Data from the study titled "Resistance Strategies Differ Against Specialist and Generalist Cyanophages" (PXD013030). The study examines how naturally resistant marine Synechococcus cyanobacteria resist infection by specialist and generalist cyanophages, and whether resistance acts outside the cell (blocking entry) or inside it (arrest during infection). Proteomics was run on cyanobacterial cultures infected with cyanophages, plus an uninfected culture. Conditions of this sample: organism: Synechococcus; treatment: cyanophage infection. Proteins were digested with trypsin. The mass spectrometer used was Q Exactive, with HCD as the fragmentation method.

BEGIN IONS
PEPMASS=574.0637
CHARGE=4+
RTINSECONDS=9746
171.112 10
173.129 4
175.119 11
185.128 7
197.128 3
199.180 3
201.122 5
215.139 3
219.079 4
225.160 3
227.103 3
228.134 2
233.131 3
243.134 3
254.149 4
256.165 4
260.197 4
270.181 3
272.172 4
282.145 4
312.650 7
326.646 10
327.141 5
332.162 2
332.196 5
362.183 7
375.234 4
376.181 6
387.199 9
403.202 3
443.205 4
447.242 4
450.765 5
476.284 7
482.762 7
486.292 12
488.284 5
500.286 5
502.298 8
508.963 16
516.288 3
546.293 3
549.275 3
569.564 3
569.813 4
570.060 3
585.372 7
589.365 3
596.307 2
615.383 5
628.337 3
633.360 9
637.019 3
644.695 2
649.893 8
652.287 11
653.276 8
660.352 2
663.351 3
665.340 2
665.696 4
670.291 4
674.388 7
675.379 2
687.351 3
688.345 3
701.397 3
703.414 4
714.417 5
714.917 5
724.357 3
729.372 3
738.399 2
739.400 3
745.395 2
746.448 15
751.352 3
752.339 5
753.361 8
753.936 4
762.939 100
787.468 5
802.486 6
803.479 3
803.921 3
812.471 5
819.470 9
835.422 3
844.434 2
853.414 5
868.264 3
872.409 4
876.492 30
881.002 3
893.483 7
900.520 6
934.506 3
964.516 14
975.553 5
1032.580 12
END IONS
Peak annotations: 175.119 y1 +R; 375.234 y3 +TV; 476.284 y4 +T; 589.365 y5 +L; 787.468 y7 +PT; 585.372 y10^2+ +LRL; 649.893 y11^2+ +E; 714.417 y12^2+ +E; 762.939 y13^2+ +P; 508.963 y13^3+; 812.471 y14^2+ +V; 881.002 y15^2+ +H; 665.696 y17^3+ +SM[Oxidation]; 670.291 b6; 753.936 y13-H2O^2+; 803.479 y14-H2O^2+; 282.145 b3-NH3; 652.287 b6-H2O; 653.276 b6-NH3; 326.646 b6-H2O^2+; 327.141 b6-NH3^2+; 751.352 b7-H2O; 752.339 b7-NH3; 376.181 b7-H2O^2+; 688.345 b12-H2O^2+; 844.434 b15-NH3^2+; 569.564 p-H2O^4+; 569.813 p-NH3^4+; 171.112 int GL; 173.129 int LS-CO; 197.128 int VP; 201.122 int LS; 215.139 int TL; 227.103 int PE; 243.134 int EL; 570.060 p-NH3^4+ isotope; 714.917 y12^2+ isotope
Leading candidate: QGLSM[Oxidation]HVPEELRLPTLTTVR (high, 99%)
Calculated monoisotopic mass: 2292.2260 Da
Error: -0.1 ppm
Explained intensity: 47%
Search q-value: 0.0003
Neutral mass: 2292.226 Da
Residues the ladder does not order: Q1-L3, S4-M5, L11-L13, P14-T15, T18-V19
Another precursor seems to contribute: AIAM[Oxidation]IFPELK (2+, m/z 574.82): 185.128 b2; 256.165 b3; 260.197 y2; 403.202 b4; 486.292 y4; 516.288 b5; 633.360 y5; 663.351 b6; 746.448 y6; 893.483 y7; 964.516 y8